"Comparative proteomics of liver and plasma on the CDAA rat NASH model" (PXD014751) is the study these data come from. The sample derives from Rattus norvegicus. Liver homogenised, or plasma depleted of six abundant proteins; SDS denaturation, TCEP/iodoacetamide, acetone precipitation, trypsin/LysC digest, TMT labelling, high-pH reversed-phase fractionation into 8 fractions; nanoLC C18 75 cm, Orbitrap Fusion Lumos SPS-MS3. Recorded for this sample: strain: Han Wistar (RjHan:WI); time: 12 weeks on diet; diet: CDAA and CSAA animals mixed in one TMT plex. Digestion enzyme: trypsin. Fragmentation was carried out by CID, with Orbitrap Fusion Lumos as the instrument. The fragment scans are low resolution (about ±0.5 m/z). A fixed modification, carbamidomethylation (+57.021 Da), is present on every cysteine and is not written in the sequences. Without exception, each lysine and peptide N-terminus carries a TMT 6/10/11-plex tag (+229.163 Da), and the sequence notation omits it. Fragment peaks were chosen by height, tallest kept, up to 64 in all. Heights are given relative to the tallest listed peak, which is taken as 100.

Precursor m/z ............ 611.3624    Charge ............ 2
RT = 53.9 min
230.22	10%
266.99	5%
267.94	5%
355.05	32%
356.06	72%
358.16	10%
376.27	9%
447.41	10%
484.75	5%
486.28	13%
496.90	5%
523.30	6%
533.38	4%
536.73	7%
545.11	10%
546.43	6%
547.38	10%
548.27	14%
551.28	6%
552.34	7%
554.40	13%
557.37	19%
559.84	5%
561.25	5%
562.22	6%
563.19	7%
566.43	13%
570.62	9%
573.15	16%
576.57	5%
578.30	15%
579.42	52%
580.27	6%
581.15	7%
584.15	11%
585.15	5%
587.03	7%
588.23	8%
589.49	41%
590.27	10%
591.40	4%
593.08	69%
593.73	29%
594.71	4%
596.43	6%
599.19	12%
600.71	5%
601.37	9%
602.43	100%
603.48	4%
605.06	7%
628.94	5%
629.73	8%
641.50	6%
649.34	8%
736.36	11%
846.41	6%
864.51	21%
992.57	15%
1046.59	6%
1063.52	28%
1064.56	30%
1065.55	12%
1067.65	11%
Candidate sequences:
* QQSTTAK - 99%
Chemical formula: C46[13C]8H94N12[15N]2O17
Calculated mass: 1220.7130 Da
Precursor mass error: -2.3 ppm
Intensity explained: 22%
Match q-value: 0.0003
Specificity: one end was not made by the enzyme
Fragment ions: 602.43 = prec-H2O^2+; 864.51 = y6; 573.15 = b3; 548.27 = y3; 486.28 = b2; 736.36 = y5; 358.16 = b1; 376.27 = y1; 649.34 = y4